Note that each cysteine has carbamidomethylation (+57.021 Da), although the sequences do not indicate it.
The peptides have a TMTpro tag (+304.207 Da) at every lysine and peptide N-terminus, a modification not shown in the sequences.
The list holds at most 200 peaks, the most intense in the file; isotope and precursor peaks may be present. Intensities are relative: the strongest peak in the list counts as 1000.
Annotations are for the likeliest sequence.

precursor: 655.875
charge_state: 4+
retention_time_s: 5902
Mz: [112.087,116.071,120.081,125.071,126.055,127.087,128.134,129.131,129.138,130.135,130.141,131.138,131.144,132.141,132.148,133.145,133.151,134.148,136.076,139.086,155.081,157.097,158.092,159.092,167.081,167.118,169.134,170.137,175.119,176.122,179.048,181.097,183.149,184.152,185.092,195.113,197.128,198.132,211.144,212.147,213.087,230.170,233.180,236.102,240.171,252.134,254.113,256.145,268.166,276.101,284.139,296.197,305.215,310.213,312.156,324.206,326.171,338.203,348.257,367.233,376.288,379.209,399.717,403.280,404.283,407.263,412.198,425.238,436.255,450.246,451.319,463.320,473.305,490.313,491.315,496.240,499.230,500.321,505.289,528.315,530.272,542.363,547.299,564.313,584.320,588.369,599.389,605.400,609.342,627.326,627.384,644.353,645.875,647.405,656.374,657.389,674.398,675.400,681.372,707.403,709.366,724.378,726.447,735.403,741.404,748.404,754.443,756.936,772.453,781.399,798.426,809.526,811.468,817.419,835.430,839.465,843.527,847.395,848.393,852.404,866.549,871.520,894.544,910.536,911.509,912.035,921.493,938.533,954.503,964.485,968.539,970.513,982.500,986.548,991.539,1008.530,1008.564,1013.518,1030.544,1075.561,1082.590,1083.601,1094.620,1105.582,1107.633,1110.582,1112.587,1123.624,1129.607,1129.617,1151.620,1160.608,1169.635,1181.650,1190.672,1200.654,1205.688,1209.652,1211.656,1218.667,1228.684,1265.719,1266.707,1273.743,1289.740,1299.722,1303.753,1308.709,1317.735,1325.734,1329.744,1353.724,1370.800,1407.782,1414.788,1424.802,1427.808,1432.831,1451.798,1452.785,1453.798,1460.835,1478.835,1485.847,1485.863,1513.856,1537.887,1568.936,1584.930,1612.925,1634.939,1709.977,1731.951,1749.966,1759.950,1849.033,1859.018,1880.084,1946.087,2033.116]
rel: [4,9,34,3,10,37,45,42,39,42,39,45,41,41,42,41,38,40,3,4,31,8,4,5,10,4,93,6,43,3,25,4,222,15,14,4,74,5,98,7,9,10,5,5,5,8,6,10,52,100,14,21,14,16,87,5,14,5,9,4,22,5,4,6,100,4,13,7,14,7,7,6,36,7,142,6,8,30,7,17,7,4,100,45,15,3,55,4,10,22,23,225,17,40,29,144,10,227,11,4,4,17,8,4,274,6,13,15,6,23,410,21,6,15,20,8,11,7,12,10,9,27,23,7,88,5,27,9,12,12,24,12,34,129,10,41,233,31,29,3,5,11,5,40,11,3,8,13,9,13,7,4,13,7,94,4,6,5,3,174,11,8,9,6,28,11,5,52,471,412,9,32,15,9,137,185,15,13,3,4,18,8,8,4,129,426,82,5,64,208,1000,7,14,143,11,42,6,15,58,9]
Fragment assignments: nothing assigned
Assignment: unknown
Precursor neutral mass: 2619.471 Da

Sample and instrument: organism=Rattus norvegicus. Experimental condition: material: hippocampus; time: aged (70 weeks old at start); tmt mix: ethanol gavage and water gavage rats; fraction: 12. The protease here was trypsin. The data come from Q Exactive HF.